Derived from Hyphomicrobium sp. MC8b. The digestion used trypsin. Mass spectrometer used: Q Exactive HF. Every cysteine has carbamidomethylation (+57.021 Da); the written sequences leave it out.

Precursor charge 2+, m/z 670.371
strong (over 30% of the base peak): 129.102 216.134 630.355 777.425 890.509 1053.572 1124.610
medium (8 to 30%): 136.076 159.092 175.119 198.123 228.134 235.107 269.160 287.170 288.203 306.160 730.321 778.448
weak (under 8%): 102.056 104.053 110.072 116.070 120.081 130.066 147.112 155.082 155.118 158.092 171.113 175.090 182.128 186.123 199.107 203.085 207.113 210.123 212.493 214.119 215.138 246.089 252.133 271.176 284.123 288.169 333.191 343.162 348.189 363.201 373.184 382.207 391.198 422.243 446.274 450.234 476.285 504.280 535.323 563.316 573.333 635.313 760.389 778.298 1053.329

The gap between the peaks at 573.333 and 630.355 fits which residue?
The match is glycine (G): gap 57.022, residue mass 57.021.

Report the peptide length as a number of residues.
Number of residues: 12.

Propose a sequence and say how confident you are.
{"SKAYLFGGVEIR": "99%"}

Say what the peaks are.
175.12 (y1) | 288.20 (y2) | 573.33 (y5) | 630.36 (y6) | 777.43 (y7) | 890.51 (y8) | 1053.57 (y9) | 1124.61 (y10) | 216.13 (b2) | 287.17 (b3) | 450.23 (b4) | 563.32 (b5) | 158.09 (y1-NH3) | 271.18 (y2-NH3) | 198.12 (b2-H2O) | 199.11 (b2-NH3) | 269.16 (b3-H2O) | 535.32 (a5) | 207.11 (AY-CO internal) | 214.12 (GGV internal) | 235.11 (AY internal) | 343.16 (GGVE internal) | 348.19 (AYL internal) | 363.20 (KAY internal) | 476.29 (KAYL internal) | 102.06 (immonium E) | 120.08 (immonium F) | 136.08 (immonium Y)